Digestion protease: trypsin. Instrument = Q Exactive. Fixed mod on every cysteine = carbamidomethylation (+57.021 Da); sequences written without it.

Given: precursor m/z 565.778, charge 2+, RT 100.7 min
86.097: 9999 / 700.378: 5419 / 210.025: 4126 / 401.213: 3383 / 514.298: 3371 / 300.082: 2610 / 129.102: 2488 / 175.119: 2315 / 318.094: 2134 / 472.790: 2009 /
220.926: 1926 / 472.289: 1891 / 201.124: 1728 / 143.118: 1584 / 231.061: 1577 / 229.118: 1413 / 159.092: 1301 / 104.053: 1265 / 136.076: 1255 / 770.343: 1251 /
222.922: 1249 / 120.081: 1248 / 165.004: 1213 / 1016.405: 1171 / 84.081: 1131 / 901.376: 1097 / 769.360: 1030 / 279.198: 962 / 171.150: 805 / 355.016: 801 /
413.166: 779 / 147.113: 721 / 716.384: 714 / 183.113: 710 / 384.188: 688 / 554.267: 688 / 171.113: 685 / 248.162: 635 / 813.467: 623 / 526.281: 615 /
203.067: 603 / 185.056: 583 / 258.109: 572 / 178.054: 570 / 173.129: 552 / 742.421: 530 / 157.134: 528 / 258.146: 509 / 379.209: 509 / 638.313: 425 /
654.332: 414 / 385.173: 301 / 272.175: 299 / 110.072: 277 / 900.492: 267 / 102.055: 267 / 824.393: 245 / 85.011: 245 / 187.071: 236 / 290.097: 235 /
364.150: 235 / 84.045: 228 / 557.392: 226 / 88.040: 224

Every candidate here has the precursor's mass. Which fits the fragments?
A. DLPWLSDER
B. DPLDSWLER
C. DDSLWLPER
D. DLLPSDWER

Candidate C: DDSLWLPER. Totals of matched b and y ions: 2 for A, 1 for B, 8 for C and 3 for D.

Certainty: 99%
Peak labels: 175.119 is y1; 401.213 is y3; 514.298 is y4; 700.378 is y5; 813.467 is y6; 900.492 is y7; 231.061 is b2; 318.094 is b3; 384.188 is y3-NH3; 300.082 is b3-H2O; 413.166 is b4-H2O; 88.040 is a1; 203.067 is a2; 290.097 is a3; 173.129 is internal SL-CO; 183.113 is internal SL-H2O; 201.124 is internal SL; 84.045 is immonium E-H2O; 86.097 is immonium L/I; 102.055 is immonium E; 159.092 is immonium W
Probably mixed in: IDMSEFMEK [z=2] - 147.113 is y1; 229.118 is b2; 554.267 is y4; 770.343 is y6; 901.376 is y7; 1016.405 is y8